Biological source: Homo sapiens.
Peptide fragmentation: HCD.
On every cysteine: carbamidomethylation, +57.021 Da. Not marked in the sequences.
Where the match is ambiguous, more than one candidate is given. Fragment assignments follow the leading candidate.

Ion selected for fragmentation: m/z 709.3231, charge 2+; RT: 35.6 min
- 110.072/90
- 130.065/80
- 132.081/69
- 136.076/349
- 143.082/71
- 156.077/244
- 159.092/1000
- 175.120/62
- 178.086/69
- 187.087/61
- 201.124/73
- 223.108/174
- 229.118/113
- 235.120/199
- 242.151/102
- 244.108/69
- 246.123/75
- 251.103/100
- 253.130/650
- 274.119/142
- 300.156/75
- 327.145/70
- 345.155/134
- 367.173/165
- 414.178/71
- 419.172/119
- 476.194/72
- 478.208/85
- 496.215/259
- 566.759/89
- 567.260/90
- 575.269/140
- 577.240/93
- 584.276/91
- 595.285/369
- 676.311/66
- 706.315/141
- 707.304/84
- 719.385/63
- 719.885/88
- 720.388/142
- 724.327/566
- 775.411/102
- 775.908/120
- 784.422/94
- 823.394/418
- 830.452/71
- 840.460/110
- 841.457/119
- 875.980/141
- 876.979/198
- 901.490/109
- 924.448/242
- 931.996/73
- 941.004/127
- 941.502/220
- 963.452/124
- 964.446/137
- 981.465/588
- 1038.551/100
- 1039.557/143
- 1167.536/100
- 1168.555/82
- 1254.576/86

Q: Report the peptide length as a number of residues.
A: Peptide length = 12 residues.

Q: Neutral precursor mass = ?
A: 1416.632 Da, found by subtracting 1.00728 from the m/z and multiplying the difference by 2.

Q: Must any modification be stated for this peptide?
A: No modification to report.

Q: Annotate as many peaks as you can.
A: 156.08 = y1 +H, 253.13 = y2 +P, 367.17 = y3 +N, 496.22 = y4 +E, 595.29 = y5 +V, 724.33 = y6 +E, 823.39 = y7 +V, 924.45 = y8 +T, 981.47 = y9 +G, 1167.54 = y10 +W, 584.28 = y10²⁺, 1254.58 = y11 +S, 251.10 = b2 +YS, 235.12 = y2-H2O, 478.21 = y4-H2O, 706.32 = y6-H2O, 707.30 = y6-NH3, 963.45 = y9-H2O, 964.45 = y9-NH3, 575.27 = y10-H2O²⁺, 419.17 = b3-H2O, 476.19 = b4-H2O, 577.24 = b5-H2O, 676.31 = b6-H2O, 223.11 = a2, 201.12 = int TV, 229.12 = int VE, 244.11 = int WG, 246.12 = int SW-CO, 274.12 = int SW, 327.15 = int WGT-H2O, 345.16 = int WGT, 110.07 = imm(H), 136.08 = imm(Y), 159.09 = imm(W)

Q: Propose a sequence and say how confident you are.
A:
- YSWGTVEVENPH (0.99)